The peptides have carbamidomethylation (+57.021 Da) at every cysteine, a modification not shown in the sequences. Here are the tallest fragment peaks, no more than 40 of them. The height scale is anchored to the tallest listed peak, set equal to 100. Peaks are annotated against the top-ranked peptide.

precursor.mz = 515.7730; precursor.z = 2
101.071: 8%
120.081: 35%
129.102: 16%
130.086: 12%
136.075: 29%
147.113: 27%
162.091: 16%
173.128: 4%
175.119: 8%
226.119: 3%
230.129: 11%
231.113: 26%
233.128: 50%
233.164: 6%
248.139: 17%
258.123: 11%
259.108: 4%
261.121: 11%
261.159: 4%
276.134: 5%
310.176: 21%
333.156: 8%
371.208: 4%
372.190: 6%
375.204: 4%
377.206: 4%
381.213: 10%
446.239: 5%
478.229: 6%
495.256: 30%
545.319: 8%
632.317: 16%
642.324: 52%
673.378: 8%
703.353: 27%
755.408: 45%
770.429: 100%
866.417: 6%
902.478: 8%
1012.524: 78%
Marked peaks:
* 147.113 = y1 +K
* 755.408 = y6
* 902.478 = y7 +F
* 276.134 = b2 +QF
* 375.204 = b3 +V
* 446.239 = b4 +A
* 129.102 = y1-18
* 130.086 = y1-17
* 258.123 = b2-18
* 259.108 = b2-17
* 866.417 = b7-18
* 101.071 = a1
* 248.139 = a2
* 120.081 = imm(F)
* 136.075 = imm(Y)
Ranking:
#1 QFVAYM[Oxidation]KK (confidence 99%)
Modifications: oxidation on M6
Molecular formula: C48H75N11O12S
Calculated mass: 1029.5317 Da
Share of listed intensity explained: 31%
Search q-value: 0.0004
Precursor neutral mass: 1029.531 Da

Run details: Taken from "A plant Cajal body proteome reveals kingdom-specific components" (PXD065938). organism=Nicotiana benthamiana. Digestion: trypsin. Fragments with a clear isotope pattern were recalculated as singly charged ions.